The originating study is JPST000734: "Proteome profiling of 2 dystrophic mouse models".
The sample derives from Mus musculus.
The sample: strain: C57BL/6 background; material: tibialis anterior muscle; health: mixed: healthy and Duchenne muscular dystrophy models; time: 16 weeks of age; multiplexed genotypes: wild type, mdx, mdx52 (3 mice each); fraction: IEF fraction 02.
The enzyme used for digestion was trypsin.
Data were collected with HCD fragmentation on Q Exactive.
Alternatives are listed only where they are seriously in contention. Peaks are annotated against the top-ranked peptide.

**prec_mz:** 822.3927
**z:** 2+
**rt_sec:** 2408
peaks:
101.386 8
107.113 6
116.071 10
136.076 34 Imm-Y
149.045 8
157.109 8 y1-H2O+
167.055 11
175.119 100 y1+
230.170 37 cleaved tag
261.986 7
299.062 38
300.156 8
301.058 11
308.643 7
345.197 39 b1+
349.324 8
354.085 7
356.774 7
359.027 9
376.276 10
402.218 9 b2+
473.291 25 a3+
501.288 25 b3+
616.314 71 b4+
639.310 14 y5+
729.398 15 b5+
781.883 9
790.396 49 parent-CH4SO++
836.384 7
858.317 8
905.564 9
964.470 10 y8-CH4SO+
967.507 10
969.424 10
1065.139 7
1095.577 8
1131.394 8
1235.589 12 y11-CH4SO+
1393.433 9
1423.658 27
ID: [TMT6plex]-DGVDLM[Oxidation]ESYVDR
Confidence in the match: 99%
Chemical formula: C66[13C]4H111N16[15N]O26S
Theoretical neutral mass: 1642.7711 Da
Intensity explained: 63%
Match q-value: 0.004
Protein match: GATOR2 complex protein MIOS (Mios, Q8VE19)
Protein positions: 657-668
Taxon: Mus musculus
Order taken from the database: M6-E7, S8-D11